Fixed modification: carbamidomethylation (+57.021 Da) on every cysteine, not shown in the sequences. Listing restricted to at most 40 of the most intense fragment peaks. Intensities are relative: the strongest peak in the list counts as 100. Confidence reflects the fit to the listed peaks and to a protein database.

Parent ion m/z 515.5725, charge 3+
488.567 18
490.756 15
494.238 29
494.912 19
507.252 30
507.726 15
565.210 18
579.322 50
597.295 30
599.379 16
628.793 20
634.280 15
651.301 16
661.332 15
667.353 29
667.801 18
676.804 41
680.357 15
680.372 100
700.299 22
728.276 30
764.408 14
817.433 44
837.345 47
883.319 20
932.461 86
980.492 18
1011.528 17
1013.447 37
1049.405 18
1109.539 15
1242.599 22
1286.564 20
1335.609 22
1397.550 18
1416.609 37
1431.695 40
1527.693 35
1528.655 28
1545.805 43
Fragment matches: 579.32 is y4, 680.37 is y5, 817.43 is y6, 980.49 is y7, 490.76 is y7 2+, 1109.54 is y8, 628.79 is y9 2+, 1416.61 is y10, 565.21 is b4, 728.28 is b5, 700.30 is y10-NH3 2+, 676.80 is b10-H2O 2+, 494.24 is precursor-CH4SO 3+
Interpretation: KCM(ox)EYHTQYLR
Probability: 0.99
Formula: C66H101N19O20S2
Monoisotopic mass: 1543.6912 Da
Precursor error: +2.9 ppm
Explained intensity: 39%
Cleavages seen: 7 of 10
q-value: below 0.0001
Precursor neutral mass: 1543.696 Da

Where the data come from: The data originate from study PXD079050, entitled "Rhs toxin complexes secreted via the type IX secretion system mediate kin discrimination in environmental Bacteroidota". Material from Chryseobacterium nematophagum was analysed. Sample details: material: culture supernatant (secreted proteins); time: overnight culture; extract: TCA precipitation. Enzymatic digestion was performed using trypsin. The experiment used timsTOF HT as its mass spectrometer.